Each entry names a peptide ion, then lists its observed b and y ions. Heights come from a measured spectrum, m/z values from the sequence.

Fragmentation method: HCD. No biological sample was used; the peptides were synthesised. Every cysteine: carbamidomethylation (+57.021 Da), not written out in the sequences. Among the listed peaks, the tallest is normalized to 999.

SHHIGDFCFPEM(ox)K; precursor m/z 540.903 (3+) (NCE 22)
147.113	20	y1
225.098	30	b2
260.625	160	y4^2+
266.635	20	b5^2+
294.148	70	y2
324.148	130	b6^2+
334.160	150	y5^2+
362.157	50	b3
397.683	190	b7^2+
414.175	150	y6^2+
423.191	60	y3
475.241	40	b4
477.698	729	b8^2+
487.709	100	y7^2+
520.244	999	y4
532.263	30	b5
551.232	440	b9^2+
630.275	30	y10^2+
647.290	140	b6
664.280	50	b11^2+
667.312	490	y5
698.805	50	y11^2+
737.798	40	b12^2+
794.358	180	b7
827.343	190	y6
954.389	200	b8
974.411	20	y7
1101.457	80	b9

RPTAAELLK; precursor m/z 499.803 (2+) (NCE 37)
147.113	370	y1
249.145	10	b5^2+
254.161	20	b2
260.197	150	y2
313.666	40	b6^2+
370.208	10	b7^2+
373.281	30	y3
426.246	40	b4
497.283	120	b5
626.326	999	b6
739.410	490	b7
842.498	20	y8
852.494	120	b8

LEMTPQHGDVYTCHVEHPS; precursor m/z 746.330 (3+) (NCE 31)
203.103	999	y2
243.134	969	b2
340.162	160	y3
353.169	50	y6^2+
374.174	150	b3
433.185	40	y7^2+
469.204	100	y4
475.222	110	b4
483.709	60	y8^2+
505.224	20	b9^2+
565.240	40	y9^2+
568.273	100	y5
614.774	50	y10^2+
636.290	20	b11^2+
700.799	70	y12^2+
705.331	100	y6
766.829	100	b13^2+
769.328	260	y13^2+
833.357	30	y14^2+
835.359	50	b14^2+
837.392	20	b7
865.362	90	y7
881.884	509	y15^2+
884.893	40	b15^2+
932.408	140	y16^2+
949.414	90	b16^2+
966.410	100	y8
997.928	140	y17^2+
1009.441	70	b9
1017.943	60	b17^2+
1062.449	60	y18^2+
1108.509	50	b10
1129.473	70	y9
1228.542	30	y10
1271.573	20	b11
1343.568	30	y11
1372.620	10	b12
1400.590	70	y12
1537.649	20	y13

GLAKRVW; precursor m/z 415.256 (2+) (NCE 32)
171.113	180	b2
205.097	50	y1
263.677	30	b5^2+
294.684	30	y4^2+
304.166	10	y2
330.203	220	y5^2+
386.745	100	y6^2+
460.267	140	y3
526.346	40	b5
588.362	340	y4
625.414	30	b6
659.399	999	y5

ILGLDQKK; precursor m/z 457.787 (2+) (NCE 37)
147.113	80	y1
227.175	170	b2
275.208	240	y2
284.197	90	b3
316.192	20	y5^2+
344.703	60	y6^2+
401.245	80	y7^2+
403.266	190	y3
518.293	210	y4
631.377	80	y5
688.399	999	y6
801.483	360	y7

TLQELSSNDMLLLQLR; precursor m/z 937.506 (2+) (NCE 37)
175.119	340	y1
215.139	310	b2
288.203	160	y2
343.198	260	b3
416.262	320	y3
472.240	210	b4
529.346	360	y4
585.324	20	b5
642.430	340	y5
755.514	240	y6
886.554	599	y7
1001.581	190	y8
1115.624	240	y9
1202.656	480	y10
1289.688	999	y11
1402.772	430	y12
1531.815	270	y13
1659.873	50	y14

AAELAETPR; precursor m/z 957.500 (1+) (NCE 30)
143.081	120	b2
175.119	190	y1
272.124	380	b3
272.172	749	y2
373.219	889	y3
385.208	460	b4
456.245	480	b5
502.262	60	y4
585.288	300	b6
686.383	999	y6

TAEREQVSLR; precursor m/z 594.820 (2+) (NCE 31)
173.092	290	b2
175.119	999	y1
288.203	140	y2
375.235	270	y3
444.257	789	y7^2+
451.222	50	b8^2+
458.236	60	b4
474.303	170	y4
508.778	80	y8^2+
587.278	260	b5
602.362	320	y5
715.337	160	b6
731.405	390	y6
814.405	270	b7
901.437	370	b8
1014.521	549	b9

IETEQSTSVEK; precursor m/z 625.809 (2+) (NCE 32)
147.113	180	y1
243.134	749	b2
276.155	130	y2
344.182	110	b3
375.224	70	y3
462.256	150	y4
473.224	20	b4
504.746	30	y9^2+
563.304	160	y5
569.267	20	y10^2+
650.336	400	y6
778.394	310	y7
907.437	250	y8
1008.484	999	y9
1137.527	290	y10

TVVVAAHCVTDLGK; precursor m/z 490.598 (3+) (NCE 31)
147.113	140	y1
201.123	789	b2
204.134	360	y2
300.192	90	b3
317.218	460	y3
432.245	70	y4
465.229	529	y8^2+
500.748	280	y9^2+
533.293	140	y5
536.266	639	y10^2+
585.800	649	y11^2+
632.361	140	y6
635.335	999	y12^2+
684.869	50	y13^2+
792.392	390	y7
838.424	30	b8
929.451	280	y8
1000.488	150	y9
1038.540	20	b10
1071.525	280	y10
1170.594	30	y11

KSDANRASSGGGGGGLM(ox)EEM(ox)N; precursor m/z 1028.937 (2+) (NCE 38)
133.061	390	y1
216.134	70	b2
280.096	999	y2
331.161	280	b3
409.139	110	y3
516.241	60	b5
544.758	40	b12^2+
573.268	80	b13^2+
601.779	160	b14^2+
630.290	709	b15^2+
672.342	310	b6
686.832	649	b16^2+
743.379	160	b7
760.350	270	b17^2+
824.871	150	b18^2+
830.411	190	b8
917.444	100	b9
974.465	170	b10
1031.486	170	b11
1088.508	190	b12
1145.529	190	b13
1202.551	190	b14
1259.572	260	b15
1372.656	170	b16

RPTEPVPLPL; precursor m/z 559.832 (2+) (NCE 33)
229.155	999	y2
291.156	10	b5^2+
389.216	30	b7^2+
439.292	20	y4
484.251	40	b4
581.304	20	b5
680.373	300	b6
777.425	20	b7
890.509	480	b8

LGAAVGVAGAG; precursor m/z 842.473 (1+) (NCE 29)
204.098	110	y3
242.150	100	b3
275.135	80	y4
313.187	240	b4
412.255	999	b5
431.225	460	y6
469.277	260	b6
568.345	320	b7
639.382	310	b8
696.404	290	b9
767.441	300	b10